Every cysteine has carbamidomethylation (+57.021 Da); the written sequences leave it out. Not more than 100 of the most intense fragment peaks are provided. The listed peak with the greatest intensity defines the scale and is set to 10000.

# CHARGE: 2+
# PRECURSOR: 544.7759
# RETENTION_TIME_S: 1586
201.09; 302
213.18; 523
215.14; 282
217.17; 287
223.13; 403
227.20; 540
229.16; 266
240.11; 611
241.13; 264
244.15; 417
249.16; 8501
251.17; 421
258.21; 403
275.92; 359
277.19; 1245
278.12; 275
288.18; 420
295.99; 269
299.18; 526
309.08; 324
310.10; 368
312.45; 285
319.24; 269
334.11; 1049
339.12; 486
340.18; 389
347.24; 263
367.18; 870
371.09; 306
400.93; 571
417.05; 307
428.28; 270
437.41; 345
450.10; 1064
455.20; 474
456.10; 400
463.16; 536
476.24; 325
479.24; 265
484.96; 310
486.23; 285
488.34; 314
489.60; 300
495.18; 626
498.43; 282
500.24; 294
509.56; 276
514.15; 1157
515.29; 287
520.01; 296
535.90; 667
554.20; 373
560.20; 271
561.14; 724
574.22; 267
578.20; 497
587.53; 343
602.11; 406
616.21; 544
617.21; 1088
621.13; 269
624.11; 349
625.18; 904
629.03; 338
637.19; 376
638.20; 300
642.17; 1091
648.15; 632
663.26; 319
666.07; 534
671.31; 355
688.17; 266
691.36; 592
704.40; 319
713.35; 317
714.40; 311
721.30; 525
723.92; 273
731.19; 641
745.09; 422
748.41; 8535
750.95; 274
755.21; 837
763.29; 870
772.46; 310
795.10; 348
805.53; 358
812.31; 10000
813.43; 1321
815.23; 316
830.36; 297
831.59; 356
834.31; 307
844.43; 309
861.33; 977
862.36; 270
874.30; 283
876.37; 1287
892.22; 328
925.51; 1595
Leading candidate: YLGLQM(ox)GYK
Est. probability: 99%
Chemical formula: C50H77N11O14S
Monoisotopic mass: 1087.5372 Da
Mass error: +0.0 ppm
Matched intensity: 40%
Bond coverage: 7 of 8
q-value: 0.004
Protein's organism: Homo sapiens
Neutral mass: 1087.537 Da
Residues the ladder does not order: Y8-K9
Ion assignments: y2 at 310.10 | y3 at 367.18 | y4 at 514.15 | y5 at 642.17 | y6 at 755.21 | y7 at 812.31 | y8 at 925.51 | b2 at 277.19 | b3 at 334.11 | y5-NH3 at 625.18 | a2 at 249.16 | y4 iso1 at 515.29 | y7 iso1 at 813.43

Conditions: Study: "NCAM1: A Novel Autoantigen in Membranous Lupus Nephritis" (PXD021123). Species sampled: Homo sapiens. Enzyme used for proteolysis: trypsin. Instrument: Orbitrap Fusion Lumos, HCD. Fragment tolerance: 0.5 m/z.